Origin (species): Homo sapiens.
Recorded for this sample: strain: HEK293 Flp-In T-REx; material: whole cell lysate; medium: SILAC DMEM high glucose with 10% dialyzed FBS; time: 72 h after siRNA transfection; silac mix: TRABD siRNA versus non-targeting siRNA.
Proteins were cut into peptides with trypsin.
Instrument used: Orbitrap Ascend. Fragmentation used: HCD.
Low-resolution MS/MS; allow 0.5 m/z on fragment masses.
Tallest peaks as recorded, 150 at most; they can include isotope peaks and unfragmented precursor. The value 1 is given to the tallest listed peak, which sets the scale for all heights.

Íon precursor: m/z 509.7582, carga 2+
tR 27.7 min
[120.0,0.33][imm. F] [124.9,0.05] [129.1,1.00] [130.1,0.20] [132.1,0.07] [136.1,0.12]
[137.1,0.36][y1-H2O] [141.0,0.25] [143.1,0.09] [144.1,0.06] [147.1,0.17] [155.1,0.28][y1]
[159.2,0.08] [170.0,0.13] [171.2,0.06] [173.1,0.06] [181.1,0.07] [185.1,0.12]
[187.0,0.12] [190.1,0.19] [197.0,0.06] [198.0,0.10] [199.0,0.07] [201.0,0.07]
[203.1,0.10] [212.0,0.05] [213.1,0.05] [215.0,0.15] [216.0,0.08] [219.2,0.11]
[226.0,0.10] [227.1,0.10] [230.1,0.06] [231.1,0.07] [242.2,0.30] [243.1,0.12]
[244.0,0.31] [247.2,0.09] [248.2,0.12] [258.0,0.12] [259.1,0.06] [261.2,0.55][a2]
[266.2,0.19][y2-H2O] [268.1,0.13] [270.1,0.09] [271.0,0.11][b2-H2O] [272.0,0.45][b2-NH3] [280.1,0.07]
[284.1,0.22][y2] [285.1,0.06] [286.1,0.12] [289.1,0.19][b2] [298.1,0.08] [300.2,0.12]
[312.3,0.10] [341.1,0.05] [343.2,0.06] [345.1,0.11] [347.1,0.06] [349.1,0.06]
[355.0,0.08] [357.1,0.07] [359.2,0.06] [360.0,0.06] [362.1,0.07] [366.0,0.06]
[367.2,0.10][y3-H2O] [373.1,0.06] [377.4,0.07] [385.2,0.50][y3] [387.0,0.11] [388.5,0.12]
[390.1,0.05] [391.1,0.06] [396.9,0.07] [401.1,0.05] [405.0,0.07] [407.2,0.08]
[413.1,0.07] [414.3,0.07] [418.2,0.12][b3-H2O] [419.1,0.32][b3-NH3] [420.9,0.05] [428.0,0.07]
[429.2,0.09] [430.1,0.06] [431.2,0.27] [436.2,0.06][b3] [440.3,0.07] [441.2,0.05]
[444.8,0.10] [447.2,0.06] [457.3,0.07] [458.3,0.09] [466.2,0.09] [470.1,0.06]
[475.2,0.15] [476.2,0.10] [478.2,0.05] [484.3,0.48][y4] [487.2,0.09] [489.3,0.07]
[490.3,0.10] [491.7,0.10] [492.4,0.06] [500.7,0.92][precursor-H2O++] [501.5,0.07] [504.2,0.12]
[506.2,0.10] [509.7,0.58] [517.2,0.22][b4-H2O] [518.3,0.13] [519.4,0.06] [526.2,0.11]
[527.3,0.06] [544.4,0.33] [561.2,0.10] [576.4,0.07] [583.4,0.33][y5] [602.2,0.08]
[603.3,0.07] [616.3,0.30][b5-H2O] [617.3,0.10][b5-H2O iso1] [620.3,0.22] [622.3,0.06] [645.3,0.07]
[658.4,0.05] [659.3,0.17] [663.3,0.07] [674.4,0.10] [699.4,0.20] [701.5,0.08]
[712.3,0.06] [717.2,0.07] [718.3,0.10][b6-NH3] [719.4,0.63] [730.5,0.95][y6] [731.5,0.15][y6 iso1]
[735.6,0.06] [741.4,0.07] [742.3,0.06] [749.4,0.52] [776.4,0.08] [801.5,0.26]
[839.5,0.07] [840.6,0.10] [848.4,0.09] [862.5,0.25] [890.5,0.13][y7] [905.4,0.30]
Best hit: QC[Carbamidomethyl]FVVTEK[Label:13C(6)15N(2)] (0.99)
Mods: carbamidomethylation on C2 and a heavy SILAC label on K8; Precursor mass error: -2.6 ppm; Intensity explained: 33%; Bonds covered: 7 of 7; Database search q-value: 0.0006; Species: Homo sapiens; Neutral mass: 1017.502 Da